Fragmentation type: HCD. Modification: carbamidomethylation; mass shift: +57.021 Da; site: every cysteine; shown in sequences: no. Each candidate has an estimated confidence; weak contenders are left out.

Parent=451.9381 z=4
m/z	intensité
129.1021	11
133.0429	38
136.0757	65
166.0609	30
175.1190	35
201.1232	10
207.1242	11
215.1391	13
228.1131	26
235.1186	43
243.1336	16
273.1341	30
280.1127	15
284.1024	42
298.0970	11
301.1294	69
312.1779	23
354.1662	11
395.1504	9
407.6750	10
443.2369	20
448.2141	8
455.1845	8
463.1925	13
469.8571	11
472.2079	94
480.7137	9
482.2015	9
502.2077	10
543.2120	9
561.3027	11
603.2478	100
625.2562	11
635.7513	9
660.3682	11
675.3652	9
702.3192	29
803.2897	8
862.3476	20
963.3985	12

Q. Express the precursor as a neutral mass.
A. The calculation (m/z − 1.00728) × 4 returns 1803.723 Da.

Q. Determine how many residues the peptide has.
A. A total of 13 residues.

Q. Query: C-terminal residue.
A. Arginine (R)

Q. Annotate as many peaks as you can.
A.
175.12,y1 +R
312.18,y2 +H
472.21,y3 +C
603.25,y4 +M
702.32,y5 +V
862.35,y6 +C
963.40,y7 +T
482.20,y7²⁺
635.75,y9²⁺ +CF
469.86,y10³⁺ +H
502.21,y11³⁺ +P
301.13,b2 +YH
455.18,y3-NH3
463.19,b7-H2O²⁺
543.21,b8-H2O²⁺
273.13,a2
207.12,internal HP-CO
235.12,internal HP
298.10,internal HC
395.15,internal PHC
133.04,C(cam) immonium
136.08,Y immonium

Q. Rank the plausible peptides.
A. YHPHCFTCVMCHR
Confidence: almost certain, 99%